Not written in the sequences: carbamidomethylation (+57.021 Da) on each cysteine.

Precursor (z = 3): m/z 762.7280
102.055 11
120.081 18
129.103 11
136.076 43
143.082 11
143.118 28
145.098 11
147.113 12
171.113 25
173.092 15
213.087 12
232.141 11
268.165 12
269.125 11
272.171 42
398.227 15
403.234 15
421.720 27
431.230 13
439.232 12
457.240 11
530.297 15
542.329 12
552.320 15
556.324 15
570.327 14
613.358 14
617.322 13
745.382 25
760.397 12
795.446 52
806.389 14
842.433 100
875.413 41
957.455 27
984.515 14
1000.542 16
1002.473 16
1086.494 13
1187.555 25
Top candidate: AAGSIGIPGLYVTEDPGAVDNAAK, 0.99
Modified residues: none; Molecular formula: C100H160N26O35; Theoretical neutral mass: 2285.1539 Da; Error: +3.6 ppm; Cleavages seen: 13 of 23; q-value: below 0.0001; Order not shown by the fragments: G3-G6, P8-Y11, G17-A18, V19-D20
Fragment ions: 102.055 = immonium E | 129.103 = y1-H2O | 136.076 = immonium Y | 143.082 = b2 | 143.118 = internal-IG-CO | 145.098 = y3++ | 147.113 = y1 | 171.113 = internal-IG | 213.087 = internal-DP | 268.165 = internal-GIP | 269.125 = b4-H2O | 403.234 = y4 | 421.720 = y9++ | 431.230 = internal-PGLY | 439.232 = b6-H2O | 457.240 = b6 | 530.297 = internal-PGLYV | 542.329 = a7 | 552.320 = b7-H2O | 570.327 = b7 | 617.322 = y6 | 745.382 = y8 | 842.433 = y9 | 957.455 = y10 | 1000.542 = b11 | 1086.494 = y11 | 1187.555 = y12

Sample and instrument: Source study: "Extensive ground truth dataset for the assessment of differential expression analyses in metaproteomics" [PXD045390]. Protein cleavage by trypsin. Acquisition: HCD on Orbitrap Exploris 480.